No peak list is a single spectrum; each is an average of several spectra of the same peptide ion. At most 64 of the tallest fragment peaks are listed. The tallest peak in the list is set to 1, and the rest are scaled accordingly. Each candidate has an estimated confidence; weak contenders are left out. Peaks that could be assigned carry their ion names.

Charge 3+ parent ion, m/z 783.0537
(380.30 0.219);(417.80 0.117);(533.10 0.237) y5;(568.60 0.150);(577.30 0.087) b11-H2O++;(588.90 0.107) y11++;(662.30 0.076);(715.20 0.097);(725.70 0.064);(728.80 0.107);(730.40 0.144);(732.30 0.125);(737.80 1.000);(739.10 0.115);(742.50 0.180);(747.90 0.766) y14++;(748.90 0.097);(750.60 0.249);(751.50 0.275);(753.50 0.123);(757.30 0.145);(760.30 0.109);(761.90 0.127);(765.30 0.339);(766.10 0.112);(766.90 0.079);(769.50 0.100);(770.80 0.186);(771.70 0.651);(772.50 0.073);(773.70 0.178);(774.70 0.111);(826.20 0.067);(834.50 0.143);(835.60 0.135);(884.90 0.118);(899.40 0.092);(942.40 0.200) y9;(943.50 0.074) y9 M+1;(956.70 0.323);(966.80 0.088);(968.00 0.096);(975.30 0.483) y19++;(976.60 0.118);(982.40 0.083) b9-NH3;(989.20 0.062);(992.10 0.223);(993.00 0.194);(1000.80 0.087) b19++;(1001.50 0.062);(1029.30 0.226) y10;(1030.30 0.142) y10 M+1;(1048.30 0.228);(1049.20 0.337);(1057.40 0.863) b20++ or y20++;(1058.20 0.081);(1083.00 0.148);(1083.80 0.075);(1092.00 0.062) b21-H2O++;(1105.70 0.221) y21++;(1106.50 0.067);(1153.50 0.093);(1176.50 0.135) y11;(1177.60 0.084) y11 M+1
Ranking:
- HPYAGNLVFTAFSGSHQDAISK [99%]
PTMs: none
Elemental formula: C106H155N29O32
Monoisotopic mass: 2346.1393 Da
Share of listed intensity explained: 32%
Protein's organism: Schizosaccharomyces pombe
Order not shown by the fragments: P2-Y3, A4-V8, F9-A11, G14-Q17, D18-A19, I20-K22

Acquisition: This one is from Schizosaccharomyces pombe. For these spectra the fragmentation method was CID. Expect fragment mass errors of up to 0.5 m/z.